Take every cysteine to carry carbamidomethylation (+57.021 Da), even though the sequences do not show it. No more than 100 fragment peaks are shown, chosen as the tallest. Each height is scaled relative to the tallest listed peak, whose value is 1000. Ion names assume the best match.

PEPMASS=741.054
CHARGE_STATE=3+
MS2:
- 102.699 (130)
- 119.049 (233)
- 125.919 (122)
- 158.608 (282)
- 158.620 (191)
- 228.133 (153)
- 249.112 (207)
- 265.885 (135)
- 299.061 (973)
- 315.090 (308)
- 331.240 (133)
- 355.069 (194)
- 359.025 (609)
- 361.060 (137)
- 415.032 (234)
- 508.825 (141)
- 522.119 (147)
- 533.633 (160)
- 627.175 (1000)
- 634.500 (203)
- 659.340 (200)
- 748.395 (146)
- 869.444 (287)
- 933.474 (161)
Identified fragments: 228.13 is b2, 748.40 is y13++, 869.44 is y15++, 933.47 is y16++
Proposed peptides:
#1 VQQQLESSDLDQYRALLSK, possible
Observed mass: 2220.140 Da

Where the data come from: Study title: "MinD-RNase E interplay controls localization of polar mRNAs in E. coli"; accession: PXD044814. The analysed material came from Escherichia coli. Conditions of this sample: strain: chi1488 (minicell-producing); material: minicells (cell poles); extract: anti-GFP pull-down of MS2-GFP-bound RNA, on-bead tryptic digest. Cleavage enzyme: trypsin. Instrument of acquisition: Q Exactive Plus. Fragments with a clear isotope pattern were recalculated as singly charged ions.